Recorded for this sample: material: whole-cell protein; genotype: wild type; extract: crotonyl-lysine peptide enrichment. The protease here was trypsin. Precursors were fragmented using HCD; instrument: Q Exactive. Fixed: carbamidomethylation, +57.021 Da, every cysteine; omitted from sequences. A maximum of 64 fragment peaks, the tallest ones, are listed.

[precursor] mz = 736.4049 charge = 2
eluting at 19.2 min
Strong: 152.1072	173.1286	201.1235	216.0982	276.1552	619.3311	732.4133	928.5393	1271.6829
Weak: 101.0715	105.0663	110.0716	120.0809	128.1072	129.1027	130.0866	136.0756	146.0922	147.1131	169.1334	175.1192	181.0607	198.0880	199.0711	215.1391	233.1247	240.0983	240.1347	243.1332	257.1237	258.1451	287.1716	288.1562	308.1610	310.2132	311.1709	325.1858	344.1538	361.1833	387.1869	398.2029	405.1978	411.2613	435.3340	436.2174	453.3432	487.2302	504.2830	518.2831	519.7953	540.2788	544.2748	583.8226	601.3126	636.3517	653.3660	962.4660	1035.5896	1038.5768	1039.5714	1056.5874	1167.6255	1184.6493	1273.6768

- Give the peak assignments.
  147.1131 y1 | 276.1552 y2 | 405.1978 y3 | 518.2831 y4 | 619.3311 y5 | 732.4133 y6 | 928.5393 y7 | 1056.5874 y8 | 1184.6493 y9 | 1271.6829 y10 | 636.3517 y10++ | 201.1235 b2 | 288.1562 b3 | 544.2748 b5 | 129.1027 y1-H2O | 130.0866 y1-NH3 | 258.1451 y2-H2O | 387.1869 y3-H2O | 601.3126 y5-H2O | 1038.5768 y8-H2O | 1039.5714 y8-NH3 | 519.7953 y8-H2O++ | 1167.6255 y9-NH3 | 583.8226 y9-H2O++ | 398.2029 b4-H2O | 173.1286 a2 | 198.0880 int SQ-H2O | 215.1391 int IT | 216.0982 int SQ | 243.1332 int LE | 257.1237 int QQ | 310.2132 int K(+68.03)I | 325.1858 int QK(+68.03) | 411.2613 int K(+68.03)IT | 540.2788 int SQQK(+68.03) | 101.0715 imm(Q)

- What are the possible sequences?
  SISQQK(+68.03)ITLEEK
Conf.: 99%

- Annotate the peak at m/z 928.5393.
  m/z 928.5393 corresponds to y7, i.e. the last 7 residues (KITLEEK), charge 1+.